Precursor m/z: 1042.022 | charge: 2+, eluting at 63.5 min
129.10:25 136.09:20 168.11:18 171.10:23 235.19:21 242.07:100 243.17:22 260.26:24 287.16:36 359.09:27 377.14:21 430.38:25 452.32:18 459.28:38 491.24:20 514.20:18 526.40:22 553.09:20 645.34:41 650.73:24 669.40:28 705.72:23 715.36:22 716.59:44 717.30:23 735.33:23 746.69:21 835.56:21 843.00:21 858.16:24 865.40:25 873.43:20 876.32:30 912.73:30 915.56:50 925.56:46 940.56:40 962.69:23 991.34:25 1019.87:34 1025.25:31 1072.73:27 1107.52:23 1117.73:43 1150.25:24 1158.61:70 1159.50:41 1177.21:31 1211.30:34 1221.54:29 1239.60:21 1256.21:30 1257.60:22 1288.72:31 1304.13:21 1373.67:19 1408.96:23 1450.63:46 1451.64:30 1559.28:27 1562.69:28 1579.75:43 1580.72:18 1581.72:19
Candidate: GLAYVEYENEAQASQAVLK (confidence 99%)
Modifications: none
Elemental formula: C92H143N23O32
Calculated mass: 2082.0269 Da
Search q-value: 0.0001
From protein: Spliceosome associated factor 3, U4/U6 recycling protein (sart3.L, A0A974I575)
Location: 815-833
Species: Xenopus laevis
Precursor neutral mass: 2082.029 Da
Stretches of unproven order: G1-L2, Y4-V5, Y7-E8, N9-E10, S14-Q15, L18-K19
Fragment assignments:
129.10: y1-H2O+
136.09: Imm-Y
171.10: b2+
242.07: b3+
260.26: y2+
359.09: y3+
377.14: a4+
430.38: y4+
645.34: y6+
716.59: y7+
915.56: y9+
925.56: b8+
1158.61: y11+
1159.50: y11+ iso1
1221.54: b11-H2O+
1239.60: b11+
1450.63: y13+
1451.64: y13+ iso1
1562.69: y14-NH3+
1579.75: y14+
1580.72: y14+ iso1

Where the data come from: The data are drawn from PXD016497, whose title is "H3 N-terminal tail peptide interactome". Source species: Xenopus laevis. Experimental condition: material: egg extract; extract: biotinylated H3.3 N-terminal tail peptide pull-down, streptavidin beads. Protease used: trypsin. The spectra come from Orbitrap Fusion, and fragmentation was by HCD. Low-resolution MS/MS; allow 0.5 m/z on fragment masses.